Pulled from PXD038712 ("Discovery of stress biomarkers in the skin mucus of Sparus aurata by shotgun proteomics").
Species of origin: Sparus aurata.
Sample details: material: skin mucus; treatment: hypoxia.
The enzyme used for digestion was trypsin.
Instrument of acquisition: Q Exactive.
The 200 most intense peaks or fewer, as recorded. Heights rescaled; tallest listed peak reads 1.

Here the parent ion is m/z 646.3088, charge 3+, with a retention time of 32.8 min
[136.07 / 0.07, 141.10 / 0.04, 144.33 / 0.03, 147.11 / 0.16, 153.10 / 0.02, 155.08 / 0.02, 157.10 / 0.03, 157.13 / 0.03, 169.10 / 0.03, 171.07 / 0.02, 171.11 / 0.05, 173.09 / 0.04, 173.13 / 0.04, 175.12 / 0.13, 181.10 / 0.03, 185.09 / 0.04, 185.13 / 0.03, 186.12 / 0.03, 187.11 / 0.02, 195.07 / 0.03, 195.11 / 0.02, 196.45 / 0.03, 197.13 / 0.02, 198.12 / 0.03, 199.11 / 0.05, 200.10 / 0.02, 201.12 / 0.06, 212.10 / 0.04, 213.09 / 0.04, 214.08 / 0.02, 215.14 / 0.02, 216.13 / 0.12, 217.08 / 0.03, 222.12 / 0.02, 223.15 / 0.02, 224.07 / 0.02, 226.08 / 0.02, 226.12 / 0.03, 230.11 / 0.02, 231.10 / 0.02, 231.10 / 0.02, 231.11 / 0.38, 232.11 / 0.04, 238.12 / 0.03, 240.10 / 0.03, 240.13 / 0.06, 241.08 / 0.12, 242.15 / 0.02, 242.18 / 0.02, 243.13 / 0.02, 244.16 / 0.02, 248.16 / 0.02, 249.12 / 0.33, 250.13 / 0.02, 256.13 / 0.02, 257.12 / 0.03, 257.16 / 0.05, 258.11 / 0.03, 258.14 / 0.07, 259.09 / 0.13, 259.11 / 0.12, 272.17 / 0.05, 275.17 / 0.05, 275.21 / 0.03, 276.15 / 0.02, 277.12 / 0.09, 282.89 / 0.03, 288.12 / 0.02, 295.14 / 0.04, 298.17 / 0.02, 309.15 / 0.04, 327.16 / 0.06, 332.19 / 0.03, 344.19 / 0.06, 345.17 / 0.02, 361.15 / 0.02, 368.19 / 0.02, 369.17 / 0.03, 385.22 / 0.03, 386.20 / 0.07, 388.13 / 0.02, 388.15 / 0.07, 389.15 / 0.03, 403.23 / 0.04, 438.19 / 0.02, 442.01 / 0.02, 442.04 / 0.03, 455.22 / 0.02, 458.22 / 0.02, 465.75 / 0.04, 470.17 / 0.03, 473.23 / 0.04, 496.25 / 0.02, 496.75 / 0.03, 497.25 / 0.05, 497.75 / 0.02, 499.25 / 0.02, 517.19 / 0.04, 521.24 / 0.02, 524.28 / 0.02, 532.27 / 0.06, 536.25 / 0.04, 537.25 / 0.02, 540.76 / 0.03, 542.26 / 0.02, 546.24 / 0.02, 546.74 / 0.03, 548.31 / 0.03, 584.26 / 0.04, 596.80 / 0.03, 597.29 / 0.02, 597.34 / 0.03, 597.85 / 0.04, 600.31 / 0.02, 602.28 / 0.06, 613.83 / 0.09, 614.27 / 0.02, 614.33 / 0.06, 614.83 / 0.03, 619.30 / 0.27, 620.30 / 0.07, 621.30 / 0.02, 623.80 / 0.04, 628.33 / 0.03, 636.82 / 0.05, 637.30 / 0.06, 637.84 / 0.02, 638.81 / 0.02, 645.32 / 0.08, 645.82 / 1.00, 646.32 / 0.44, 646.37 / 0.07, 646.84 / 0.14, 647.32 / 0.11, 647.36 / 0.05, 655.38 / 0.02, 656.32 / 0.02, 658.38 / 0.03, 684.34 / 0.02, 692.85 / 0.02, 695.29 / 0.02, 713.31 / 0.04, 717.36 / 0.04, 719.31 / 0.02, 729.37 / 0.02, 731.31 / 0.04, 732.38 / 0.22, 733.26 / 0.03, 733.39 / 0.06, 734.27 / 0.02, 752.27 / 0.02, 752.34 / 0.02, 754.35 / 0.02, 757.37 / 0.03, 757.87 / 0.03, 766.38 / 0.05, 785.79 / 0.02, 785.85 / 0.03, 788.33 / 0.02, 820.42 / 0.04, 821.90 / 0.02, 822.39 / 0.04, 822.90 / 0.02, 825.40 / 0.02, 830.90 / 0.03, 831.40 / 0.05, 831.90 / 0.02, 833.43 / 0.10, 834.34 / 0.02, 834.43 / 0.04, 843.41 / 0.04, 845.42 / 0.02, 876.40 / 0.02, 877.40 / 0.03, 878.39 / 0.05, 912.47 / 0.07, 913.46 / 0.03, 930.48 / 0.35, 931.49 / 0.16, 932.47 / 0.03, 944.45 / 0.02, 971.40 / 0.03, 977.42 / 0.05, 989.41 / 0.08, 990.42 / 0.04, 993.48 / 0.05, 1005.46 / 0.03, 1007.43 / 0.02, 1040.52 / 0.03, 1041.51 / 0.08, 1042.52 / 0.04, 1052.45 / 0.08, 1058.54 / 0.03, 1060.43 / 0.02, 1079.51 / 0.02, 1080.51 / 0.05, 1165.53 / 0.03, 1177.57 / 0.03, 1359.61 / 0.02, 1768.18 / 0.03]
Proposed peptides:
1) EFEEESKQPTLSEQQK - high
Intensity explained: 44%
Backbone bonds with an ion: 11 of 15
From protein: Metastasis associated 1 family, member 2 (MTA2, A0A671XI21)
Position in protein: 65-80
Order not shown by the fragments: E1-F2, E4-K7
Annotation: 147.11 (y1), 171.11 (internal PT-CO), 173.13 (internal LS-CO), 181.10 (internal PT-H2O), 197.13 (internal TL-H2O), 198.12 (internal QP-CO), 199.11 (internal PT), 201.12 (internal LS), 215.14 (internal TL), 216.13 (internal SK), 217.08 (internal ES), 226.12 (internal QP), 230.11 (internal EQ-CO), 231.10 (internal EE-CO), 240.10 (internal EQ-H2O), 241.08 (internal EE-H2O), 249.12 (a2), 250.13 (a2 13C), 257.12 (internal QQ), 257.16 (y2-H2O), 258.11 (internal EQ), 258.14 (y2-NH3), 259.09 (internal EE), 259.11 (b2-H2O), 275.17 (y2), 277.12 (b2), 309.15 (internal QPT-H2O), 327.16 (internal QPT), 344.19 (internal SKQ), 345.17 (internal ESK), 385.22 (y3-H2O), 386.20 (y3-NH3), 388.15 (b3-H2O), 403.23 (y3), 458.22 (internal LSEQ), 465.75 (y8++), 473.23 (internal ESKQ), 517.19 (b4-H2O), 532.27 (y4), 602.28 (y5-NH3), 619.30 (y5), 620.30 (y5 13C), 621.30 (y5 13C2), 628.33 (y11-H2O++), 656.32 (internal PTLSEQ), 692.85 (y12-H2O++), 732.38 (y6), 733.26 (b6-H2O), 733.39 (y6 13C), 734.27 (b6-H2O 13C), 757.37 (y13-H2O++), 757.87 (y13-H2O++ 13C), 766.38 (y13++), 821.90 (y14-H2O++), 822.39 (y14-NH3++), 822.90 (y14-NH3++ 13C), 830.90 (y14++), 831.40 (y14++ 13C), 831.90 (y14++ 13C2), 833.43 (y7), 834.43 (y7 13C), 912.47 (y8-H2O), 913.46 (y8-NH3), 930.48 (y8), 931.49 (y8 13C), 989.41 (b8-H2O), 990.42 (b8-H2O 13C), 1007.43 (b8), 1040.52 (y9-H2O), 1041.51 (y9-NH3), 1042.52 (y9-NH3 13C), 1058.54 (y9)